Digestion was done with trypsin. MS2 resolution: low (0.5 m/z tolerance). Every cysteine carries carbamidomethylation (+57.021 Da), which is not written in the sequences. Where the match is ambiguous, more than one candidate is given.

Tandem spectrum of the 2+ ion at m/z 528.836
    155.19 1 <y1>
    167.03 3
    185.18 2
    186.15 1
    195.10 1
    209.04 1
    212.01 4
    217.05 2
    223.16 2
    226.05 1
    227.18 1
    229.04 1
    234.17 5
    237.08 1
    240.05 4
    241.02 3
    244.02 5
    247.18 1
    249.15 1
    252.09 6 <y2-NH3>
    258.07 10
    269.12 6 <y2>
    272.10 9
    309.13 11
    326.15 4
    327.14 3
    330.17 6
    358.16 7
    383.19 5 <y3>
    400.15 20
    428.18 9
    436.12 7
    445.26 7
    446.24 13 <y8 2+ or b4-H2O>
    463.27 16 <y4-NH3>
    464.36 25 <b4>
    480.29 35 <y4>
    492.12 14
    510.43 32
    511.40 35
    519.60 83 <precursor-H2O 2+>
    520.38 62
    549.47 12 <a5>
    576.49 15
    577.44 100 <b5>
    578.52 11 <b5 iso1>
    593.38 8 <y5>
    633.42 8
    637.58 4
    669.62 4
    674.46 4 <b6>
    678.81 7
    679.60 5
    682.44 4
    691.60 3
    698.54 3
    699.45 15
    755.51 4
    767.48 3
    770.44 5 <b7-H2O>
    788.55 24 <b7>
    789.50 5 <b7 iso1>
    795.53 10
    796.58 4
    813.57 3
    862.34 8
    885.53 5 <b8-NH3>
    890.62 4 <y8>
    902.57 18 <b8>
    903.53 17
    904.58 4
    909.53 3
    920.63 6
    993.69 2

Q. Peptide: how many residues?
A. Peptide length = 9 residues.

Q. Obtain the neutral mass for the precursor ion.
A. 1055.657 Da = 2 × (m/z − 1.00728).

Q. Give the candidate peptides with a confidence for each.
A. R(+10)AIILPNNK(+8)
Match confidence: almost certain

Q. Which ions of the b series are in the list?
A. b4, b5, b6, b7 and b8.